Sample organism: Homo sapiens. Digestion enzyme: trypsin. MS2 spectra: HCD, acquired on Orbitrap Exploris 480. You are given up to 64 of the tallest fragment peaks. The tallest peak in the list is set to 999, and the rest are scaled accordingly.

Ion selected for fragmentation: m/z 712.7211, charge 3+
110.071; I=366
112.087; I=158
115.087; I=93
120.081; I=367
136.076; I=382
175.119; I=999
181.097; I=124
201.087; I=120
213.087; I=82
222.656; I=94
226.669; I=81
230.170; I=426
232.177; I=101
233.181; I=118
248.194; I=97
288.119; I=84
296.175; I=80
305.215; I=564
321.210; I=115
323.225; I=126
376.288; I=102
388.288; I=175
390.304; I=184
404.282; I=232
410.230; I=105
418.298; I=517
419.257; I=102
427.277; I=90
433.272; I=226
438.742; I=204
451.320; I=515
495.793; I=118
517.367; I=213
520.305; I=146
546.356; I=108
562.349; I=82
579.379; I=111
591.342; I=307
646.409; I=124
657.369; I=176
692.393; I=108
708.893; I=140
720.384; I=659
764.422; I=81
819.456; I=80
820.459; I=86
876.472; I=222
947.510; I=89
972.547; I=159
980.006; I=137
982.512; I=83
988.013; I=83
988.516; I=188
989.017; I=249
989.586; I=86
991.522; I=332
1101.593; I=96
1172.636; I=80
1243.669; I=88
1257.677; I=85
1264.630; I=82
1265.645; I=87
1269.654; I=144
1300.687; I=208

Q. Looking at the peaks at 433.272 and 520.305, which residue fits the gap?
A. Gap of 87.033 observed, consistent with residue mass 87.032 for serine (S).

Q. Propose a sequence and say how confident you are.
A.
1. (+304.21)-QSAEVGAAETTLTELRR (0.99)

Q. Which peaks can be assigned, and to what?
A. imm R-NH3 112.087, y(1) 175.119, y(3) 2+ 222.656, internal-SAE 288.119, cleaved tag 305.215, y(3)-NH3 427.277, b(1) 433.272, b(2) 520.305, b(3) 591.342, y(5)-NH3 657.369, a(4) 692.393, y(13) 2+ 708.893, b(4) 720.384, b(5) 819.456, b(6) 876.472, b(7) 947.510, y(8)-NH3 972.547, y(9)-NH3 1101.593, y(10)-NH3 1172.636, y(11)-NH3 1243.669, y(12)-NH3 1300.687